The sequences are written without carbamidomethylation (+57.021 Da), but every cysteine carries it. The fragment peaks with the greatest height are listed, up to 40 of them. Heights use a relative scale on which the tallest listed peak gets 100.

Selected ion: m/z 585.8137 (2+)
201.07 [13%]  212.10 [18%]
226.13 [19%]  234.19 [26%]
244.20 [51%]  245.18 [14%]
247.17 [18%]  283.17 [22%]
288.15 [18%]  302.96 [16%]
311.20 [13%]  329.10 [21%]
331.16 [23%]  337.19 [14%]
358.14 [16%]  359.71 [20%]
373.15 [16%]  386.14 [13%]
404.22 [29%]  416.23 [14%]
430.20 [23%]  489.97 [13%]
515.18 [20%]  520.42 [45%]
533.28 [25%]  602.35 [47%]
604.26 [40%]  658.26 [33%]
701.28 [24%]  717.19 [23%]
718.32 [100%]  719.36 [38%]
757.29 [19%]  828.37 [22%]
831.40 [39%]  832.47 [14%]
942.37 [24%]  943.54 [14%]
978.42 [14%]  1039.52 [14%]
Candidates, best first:
1. MPNAVLDVSPK 99%
Modifications: none
Theoretical neutral mass: 1169.6114 Da
Mass error: +1.2 ppm
Bonds covered: 8 of 10
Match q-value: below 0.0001
Source protein: Uncharacterized protein YdjM (ydjM, P40775)
Residues: 93-103
Order taken from the database: L6-D7, P10-K11
Annotated peaks:
201.07 [13%] [a2]  212.10 [18%] [?]
226.13 [19%] [y2-H2O]  234.19 [26%] [?]
244.20 [51%] [y2]  245.18 [14%] [?]
247.17 [18%] [?]  283.17 [22%] [?]
288.15 [18%] [?]  302.96 [16%] [?]
311.20 [13%] [?]  329.10 [21%] [?]
331.16 [23%] [y3]  337.19 [14%] [?]
358.14 [16%] [?]  359.71 [20%] [?]
373.15 [16%] [?]  386.14 [13%] [a4]
404.22 [29%] [?]  416.23 [14%] [?]
430.20 [23%] [y4]  489.97 [13%] [?]
515.18 [20%] [?]  520.42 [45%] [y10(2+)]
533.28 [25%] [?]  602.35 [47%] [?]
604.26 [40%] [?]  658.26 [33%] [y6]
701.28 [24%] [?]  717.19 [23%] [?]
718.32 [100%] [?]  719.36 [38%] [?]
757.29 [19%] [y7]  828.37 [22%] [y8]
831.40 [39%] [?]  832.47 [14%] [?]
942.37 [24%] [y9]  943.54 [14%] [y9+i]
978.42 [14%] [?]  1039.52 [14%] [y10]

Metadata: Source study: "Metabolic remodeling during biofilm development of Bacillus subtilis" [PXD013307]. The specimen is from Bacillus subtilis subsp. subtilis NCIB 3610 = ATCC 6051 = DSM 10. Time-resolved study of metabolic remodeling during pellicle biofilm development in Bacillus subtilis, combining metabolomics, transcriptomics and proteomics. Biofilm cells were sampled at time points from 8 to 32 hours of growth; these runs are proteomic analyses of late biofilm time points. Sample details: strain: NCIB 3610; material: pellicle biofilm cells; time: 28 h. The protease used was trypsin. Fragmentation = HCD. Fragment tolerance: 0.5 m/z.